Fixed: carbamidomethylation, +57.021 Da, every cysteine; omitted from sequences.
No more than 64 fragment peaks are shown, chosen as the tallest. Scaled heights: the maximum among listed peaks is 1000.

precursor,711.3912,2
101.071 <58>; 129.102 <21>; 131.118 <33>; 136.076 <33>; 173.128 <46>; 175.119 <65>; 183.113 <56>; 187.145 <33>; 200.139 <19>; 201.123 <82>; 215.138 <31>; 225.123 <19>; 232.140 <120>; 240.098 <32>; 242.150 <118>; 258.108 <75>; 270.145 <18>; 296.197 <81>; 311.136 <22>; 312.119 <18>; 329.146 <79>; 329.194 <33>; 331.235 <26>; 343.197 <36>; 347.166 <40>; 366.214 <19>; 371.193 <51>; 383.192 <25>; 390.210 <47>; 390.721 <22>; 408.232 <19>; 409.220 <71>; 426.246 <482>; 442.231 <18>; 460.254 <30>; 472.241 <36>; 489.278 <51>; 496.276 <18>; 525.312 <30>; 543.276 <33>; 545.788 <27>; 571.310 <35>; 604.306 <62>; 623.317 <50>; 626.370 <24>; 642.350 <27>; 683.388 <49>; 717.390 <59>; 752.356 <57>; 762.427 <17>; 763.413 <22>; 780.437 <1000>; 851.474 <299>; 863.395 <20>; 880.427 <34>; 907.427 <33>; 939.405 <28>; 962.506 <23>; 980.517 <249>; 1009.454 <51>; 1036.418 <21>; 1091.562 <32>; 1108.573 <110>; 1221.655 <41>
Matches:
1. VTLQEAPGTVPPGR 99%
Modified residues: none
Theoretical neutral mass: 1420.7674 Da
Bond coverage: 12 of 13
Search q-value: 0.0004
From protein: DNA replication licensing factor MCM2 (MCM2, P29469)
Location: 388-401
Neutral mass: 1420.768 Da
Order not shown by the fragments: V1-T2
Identified fragments: 101.071 immonium Q | 173.128 a_2 | 175.119 y_1 | 183.113 b_2-H2O | 187.145 int. TL-CO | 201.123 b_2 | 215.138 int. TL | 232.140 y_2 | 240.098 int. QE-H2O | 242.150 int. LQ | 258.108 int. QE | 296.197 b_3-H2O | 311.136 int. QEA-H2O | 329.146 int. QEA | 329.194 y_3 | 343.197 int. TLQ | 371.193 int. LQE | 390.721 y_8 2+ | 409.220 y_4-NH3 | 426.246 y_4 | 442.231 int. LQEA | 472.241 int. TLQE | 525.312 y_5 | 545.788 y_11-H2O 2+ | 571.310 b_5 | 626.370 y_6 | 642.350 b_6 | 683.388 y_7 | 762.427 y_8-H2O | 763.413 y_8-NH3 | 780.437 y_8 | 851.474 y_9 | 962.506 y_10-H2O | 980.517 y_10 | 1091.562 y_11-NH3 | 1108.573 y_11 | 1221.655 y_12

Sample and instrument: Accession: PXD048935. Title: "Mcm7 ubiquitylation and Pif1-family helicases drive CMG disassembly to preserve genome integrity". The sample is from Saccharomyces cerevisiae. Recorded for this sample: strain: W303 background; material: cell extract immunoprecipitate; time: mid S-phase; extract: IgG immunoprecipitation, gel lane cut into 40 slices. Digested with trypsin. Data were collected on Orbitrap Exploris 480.